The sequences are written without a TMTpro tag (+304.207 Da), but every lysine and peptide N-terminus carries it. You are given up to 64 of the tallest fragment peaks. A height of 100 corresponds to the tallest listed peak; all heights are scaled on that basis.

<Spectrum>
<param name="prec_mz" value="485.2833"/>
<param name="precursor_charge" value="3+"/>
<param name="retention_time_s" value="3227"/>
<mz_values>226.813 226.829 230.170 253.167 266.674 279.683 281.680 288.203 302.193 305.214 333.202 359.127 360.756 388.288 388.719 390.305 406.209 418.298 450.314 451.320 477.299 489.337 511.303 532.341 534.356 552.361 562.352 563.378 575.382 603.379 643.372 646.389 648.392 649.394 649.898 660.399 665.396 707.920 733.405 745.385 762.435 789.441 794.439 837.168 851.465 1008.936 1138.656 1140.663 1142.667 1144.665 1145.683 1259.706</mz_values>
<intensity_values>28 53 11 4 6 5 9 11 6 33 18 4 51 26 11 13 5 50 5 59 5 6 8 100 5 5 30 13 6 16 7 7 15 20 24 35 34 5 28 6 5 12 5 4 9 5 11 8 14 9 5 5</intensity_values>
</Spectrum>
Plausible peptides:
#1 INAGEMT(-h2o)K (confidence 0.85)
#2 another sequence or form (confidence 0.15)
Chemical formula: C51[13C]14H110N12[15N]4O18S
Calculated mass: 1452.8256 Da
Explained intensity: 47%
Bond coverage: 7 of 7
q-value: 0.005
From protein: Uncharacterized protein (Bd1072, Q6MP00)
Location: 21-28
Species: Bdellovibrio bacteriovorus
Observed mass: 1452.828 Da
Fragment ions: tag ion (305.214) | y3^2+ (333.202) | y4-H2O^2+ (388.719) | a1 (390.305) | b1 (418.298) | y1 (451.320) | b2 (532.341) | y2 (534.356) | a3 (575.382) | b3 (603.379) | b4-NH3 (643.372) | b4 (660.399) | y3 (665.396) | b5 (789.441) | y4 (794.439) | y5 (851.465)

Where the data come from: Proteins were subjected to digestion with trypsin. The peptides were measured on Orbitrap Fusion Lumos.